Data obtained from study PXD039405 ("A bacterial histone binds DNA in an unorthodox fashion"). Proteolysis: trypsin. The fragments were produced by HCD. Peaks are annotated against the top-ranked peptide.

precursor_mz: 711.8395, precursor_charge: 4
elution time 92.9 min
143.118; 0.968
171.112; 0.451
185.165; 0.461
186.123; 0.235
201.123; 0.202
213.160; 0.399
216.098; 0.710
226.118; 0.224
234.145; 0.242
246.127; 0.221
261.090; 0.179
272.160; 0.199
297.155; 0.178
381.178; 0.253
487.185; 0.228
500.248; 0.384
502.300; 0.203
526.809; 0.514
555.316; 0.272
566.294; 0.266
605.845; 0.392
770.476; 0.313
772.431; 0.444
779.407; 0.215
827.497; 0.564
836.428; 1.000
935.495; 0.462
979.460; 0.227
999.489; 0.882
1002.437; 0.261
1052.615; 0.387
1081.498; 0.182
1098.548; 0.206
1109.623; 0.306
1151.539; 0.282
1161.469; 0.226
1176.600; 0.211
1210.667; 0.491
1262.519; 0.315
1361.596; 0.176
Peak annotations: 234.145 = y2, 381.178 = y3, 566.294 = y4, 779.407 = y6, 836.428 = y7, 999.489 = y8, 500.248 = y8 2+, 1098.548 = y9, 171.112 = b2, 272.160 = b3, 502.300 = y4-CH4SO, 772.431 = y7-CH4SO, 935.495 = y8-CH4SO, 143.118 = a2, 487.185 = PEME internal
ID: GLTNVTVGYHMSPEMEVYGNVK(+57.02)M(+15.99)SK
P(correct): 0.40
Other candidates: nothing close
Observed mass: 2843.329 Da